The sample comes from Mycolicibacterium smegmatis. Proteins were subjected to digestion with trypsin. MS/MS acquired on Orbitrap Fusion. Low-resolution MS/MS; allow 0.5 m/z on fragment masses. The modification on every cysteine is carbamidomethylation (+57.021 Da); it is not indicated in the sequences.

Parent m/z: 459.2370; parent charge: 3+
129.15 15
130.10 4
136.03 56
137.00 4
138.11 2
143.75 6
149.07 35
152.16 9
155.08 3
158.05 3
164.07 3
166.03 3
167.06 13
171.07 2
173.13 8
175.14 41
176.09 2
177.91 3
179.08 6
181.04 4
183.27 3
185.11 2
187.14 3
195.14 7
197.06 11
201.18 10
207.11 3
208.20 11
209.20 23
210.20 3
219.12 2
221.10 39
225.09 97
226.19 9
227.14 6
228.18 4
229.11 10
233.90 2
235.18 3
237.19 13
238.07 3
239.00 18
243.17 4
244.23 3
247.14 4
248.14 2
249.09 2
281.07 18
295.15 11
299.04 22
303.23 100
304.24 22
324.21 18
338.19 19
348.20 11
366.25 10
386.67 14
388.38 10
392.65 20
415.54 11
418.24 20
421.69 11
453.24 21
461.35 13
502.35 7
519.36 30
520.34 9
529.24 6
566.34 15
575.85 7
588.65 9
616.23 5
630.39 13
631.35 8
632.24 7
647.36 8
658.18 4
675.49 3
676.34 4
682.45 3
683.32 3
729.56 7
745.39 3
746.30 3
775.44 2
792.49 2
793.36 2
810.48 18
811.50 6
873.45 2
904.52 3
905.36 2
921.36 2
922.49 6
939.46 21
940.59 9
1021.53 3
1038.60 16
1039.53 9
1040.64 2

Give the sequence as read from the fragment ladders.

For precursor m/z 459.2370 and charge 3+: neutral mass 1374.689 Da.

y ions, from the C-terminus, starting at water plus a proton (19.018):
y1 175.14: +156.12 = R
y2 303.23: +128.09 = K/Q
y3 418.24: +115.01 = D
y4 519.36: +101.12 = T
y5 647.36: +128.00 = K/Q
y6 810.48: +163.12 = Y
y7 939.46: +128.98 = E
y8 1038.60: +99.14 = V
Mass difference, last y ion to MH+: 337.10 = an unresolved gap

With a proton (1.007) as the starting point, the b ladder from the N-terminus reads:
b2 201.18: +200.17 = maybe A + E, or L/I + S, or T + V; order not shown
b3 338.19: +137.01 = H
b5 566.34: +228.15 = maybe D + L/I, or E + V, or M + P, or N + N; order not shown

So far the sequence reads {200.17}HVEY(K/Q)TD(K/Q)R, with masses in place of the unread parts.

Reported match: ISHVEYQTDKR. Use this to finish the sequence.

The gap of 200.17 is IS, calculated 200.116.
The peptide's calculated mass is 1374.689 Da.

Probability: 0.99
Peak identities: 136.03 (immonium Y) | 152.16 (y2²⁺) | 173.13 (a2) | 175.14 (y1) | 201.18 (b2) | 219.12 (b4²⁺) | 303.23 (y2) | 324.21 (y5²⁺) | 338.19 (b3) | 392.65 (y9³⁺) | 418.24 (y3) | 421.69 (y10³⁺) | 453.24 (p-H2O³⁺) | 461.35 (y7-H2O²⁺) | 519.36 (y4) | 520.34 (y4+i) | 566.34 (b5) | 588.65 (y9²⁺) | 630.39 (y5-NH3) | 647.36 (y5) | 793.36 (y6-NH3) | 810.48 (y6) | 811.50 (y6+i) | 922.49 (y7-NH3) | 939.46 (y7) | 940.59 (y7+i) | 1021.53 (y8-NH3) | 1038.60 (y8) | 1039.53 (y8+i)